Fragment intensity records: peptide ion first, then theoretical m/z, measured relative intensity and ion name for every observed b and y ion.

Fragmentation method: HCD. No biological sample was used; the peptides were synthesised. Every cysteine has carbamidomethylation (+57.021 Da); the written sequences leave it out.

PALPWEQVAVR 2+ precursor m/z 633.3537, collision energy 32
169.0972	84	b2+
175.1190	7	y1+
274.1874	2	y2+
282.1812	26	b3+
345.2245	4	y3+
379.2340	2	b4+
444.2929	3	y4+
492.7667	38	y8++
549.3087	9	y9++
572.3515	7	y5+
694.3559	1	b6+
701.3940	14	y6+
887.4734	14	y7+
984.5261	100	y8+
1097.6102	7	y9+
1168.6473	5	y10+

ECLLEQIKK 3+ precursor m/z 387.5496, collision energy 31
147.1128	29	y1+
194.6496	1	y3++
258.6788	2	y4++
275.2078	44	y2+
290.0805	14	b2+
323.2001	8	y5++
379.7422	51	y6++
388.2918	25	y3+
403.1646	9	b3+
436.2842	17	y7++
516.3504	33	y4+
645.3930	100	y5+
758.4771	50	y6+
871.5612	2	y7+

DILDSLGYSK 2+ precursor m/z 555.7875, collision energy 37
147.1128	17	y1+
229.1183	100	b2+
234.1448	60	y2+
342.2024	5	b3+
397.2082	46	y3+
454.2296	84	y4+
457.2293	2	b4+
544.2613	1	b5+
567.3137	23	y5+
654.3457	68	y6+
769.3727	83	y7+
882.4567	95	y8+

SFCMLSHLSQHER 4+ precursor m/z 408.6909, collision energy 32
175.1190	28	y1+
221.1139	12	y3++
302.8229	3	y7+++
304.1616	17	y2+
328.6592	8	y5++
331.8335	5	y8+++
369.5282	4	y9+++
385.2012	12	y6++
395.1384	2	b3+
441.2205	36	y3+
453.7307	50	y7++
466.5519	7	y11+++
497.2467	62	y8++
553.7887	45	y9++
569.2791	19	y4+
619.3090	23	y10++
656.3110	100	y5+
699.3243	7	y11++
769.3951	71	y6+
906.4540	10	y7+
976.4379	2	b8+
993.4861	12	y8+

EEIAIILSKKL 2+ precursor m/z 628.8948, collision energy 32
132.1019	5	y1+
259.0925	100	b2+
260.1969	28	y2+
351.2496	4	y6++
372.1765	37	b3+
388.2918	12	y3+
407.7917	7	y7++
443.2137	39	b4+
443.3102	8	y8++
475.3239	40	y4+
499.8523	19	y9++
556.2977	17	b5+
563.3475	7	b10++
564.3735	2	y10++
588.4079	50	y5+
669.3818	4	b6+
701.4920	79	y6+
814.5760	51	y7+
885.6132	77	y8+
998.6972	31	y9+
1127.7399	3	y10+

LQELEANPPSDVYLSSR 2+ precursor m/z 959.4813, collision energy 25
175.1190	1	y1+
242.1499	8	b2+
262.1510	2	y2+
349.1830	5	y3+
371.1925	13	b3+
462.2671	3	y4+
484.2766	7	b4+
560.7853	7	y10++
613.3192	7	b5+
617.8068	1	y11++
625.3304	5	y5+
653.3253	1	y12++
684.3563	9	b6+
717.8466	1	y13++
724.3988	3	y6+
774.3887	1	y14++
798.3992	17	b7+
838.9099	1	y15++
839.4258	1	y7+
895.4520	2	b8+
902.9392	1	y16++
926.4578	1	y8+
992.5048	1	b9+
1023.5106	9	y9+
1079.5367	1	b10+
1120.5634	100	y10+
1194.5637	1	b11+
1234.6062	18	y11+
1293.6321	1	b12+
1305.6433	13	y12+
1434.6859	7	y13+
1456.6954	1	b13+
1547.7700	2	y14+
1569.7795	1	b14+
1656.8115	1	b15+
1676.8126	2	y15+

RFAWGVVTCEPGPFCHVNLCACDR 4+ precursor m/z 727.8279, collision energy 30
175.1190	12	y1+
290.1459	2	y2+
359.1952	3	b6++
375.2139	2	b3+
408.7294	4	b7++
459.2532	6	b8++
521.2137	5	y4+
561.2932	3	b4+
568.2464	26	y14+++
618.3147	16	b5+
681.2443	7	y5+
717.3831	48	b6+
729.3533	2	b13++
774.8289	15	y12++
803.3396	18	y13++
816.4515	29	b7+
851.8660	100	y14++
908.3713	16	y7+
917.4992	9	b8+
996.4026	5	y16++
1007.4397	6	y8+
1046.9264	10	y17++
1144.4987	6	y9+
1206.5724	11	b10+

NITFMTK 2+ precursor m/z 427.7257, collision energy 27
147.1128	7	y1+
228.1343	14	b2+
248.1605	23	y2+
263.6383	1	y4++
314.1622	1	y5++
329.1819	1	b3+
370.7042	1	y6++
379.2010	18	y3+
526.2694	18	y4+
627.3171	100	y5+
740.4011	5	y6+

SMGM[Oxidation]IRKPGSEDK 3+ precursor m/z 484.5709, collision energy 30
147.1128	9	y1+
219.0798	8	b2+
262.1397	8	y2+
276.1013	2	b3+
316.6479	4	y6++
423.1367	2	b4+
458.7460	3	y8++
515.2880	4	y9++
535.2358	3	y5+
588.8057	3	y10++
595.7864	3	b11++
617.3165	100	y11++
632.2886	6	y6+
653.2999	3	b12++
682.8367	12	y12++